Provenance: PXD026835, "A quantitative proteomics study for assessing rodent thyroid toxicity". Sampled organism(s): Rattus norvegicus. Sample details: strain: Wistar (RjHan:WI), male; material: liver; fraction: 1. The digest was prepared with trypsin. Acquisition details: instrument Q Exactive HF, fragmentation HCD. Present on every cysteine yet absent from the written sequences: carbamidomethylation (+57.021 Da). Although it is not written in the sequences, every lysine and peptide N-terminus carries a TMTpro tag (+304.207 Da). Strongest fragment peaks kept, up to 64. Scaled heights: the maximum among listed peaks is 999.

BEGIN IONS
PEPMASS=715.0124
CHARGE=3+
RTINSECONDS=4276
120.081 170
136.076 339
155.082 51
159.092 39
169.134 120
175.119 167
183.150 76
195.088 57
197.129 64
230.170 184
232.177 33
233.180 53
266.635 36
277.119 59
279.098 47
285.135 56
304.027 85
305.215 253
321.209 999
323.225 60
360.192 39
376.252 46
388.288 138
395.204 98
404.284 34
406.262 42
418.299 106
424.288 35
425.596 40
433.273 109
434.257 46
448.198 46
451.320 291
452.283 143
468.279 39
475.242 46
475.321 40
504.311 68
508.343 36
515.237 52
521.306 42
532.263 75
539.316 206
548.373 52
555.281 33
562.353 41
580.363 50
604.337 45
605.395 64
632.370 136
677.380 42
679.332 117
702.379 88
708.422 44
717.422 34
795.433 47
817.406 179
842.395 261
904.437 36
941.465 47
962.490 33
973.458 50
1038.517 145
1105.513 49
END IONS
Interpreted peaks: {"136.08": "imm Y", "842.40": "y6", "305.22": "cleaved tag", "539.32": "b2", "817.41": "b4", "120.08": "imm F", "175.12": "y1", "1038.52": "y8", "452.28": "b1", "679.33": "y5", "395.20": "y3", "702.38": "b3", "532.26": "y4", "515.24": "y4-NH3", "973.46": "b6-H2O", "1105.51": "b7", "941.47": "y7", "448.20": "int. YFH", "521.31": "b2-H2O", "360.19": "int. PVY", "904.44": "b5", "266.64": "y4^2", "424.29": "a1"}
Likeliest peptide: FSYDSSNPVYFHGYR
Probability correct: 99%
Mods: only the fixed ones
Elemental formula: C94[13C]7H136N22[15N]2O28
Precursor error: +1.0 ppm
Intensity explained: 42%
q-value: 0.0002
Measured neutral mass: 2142.015 Da
Order not fixed by the main ion series: S6-N7, G13-Y14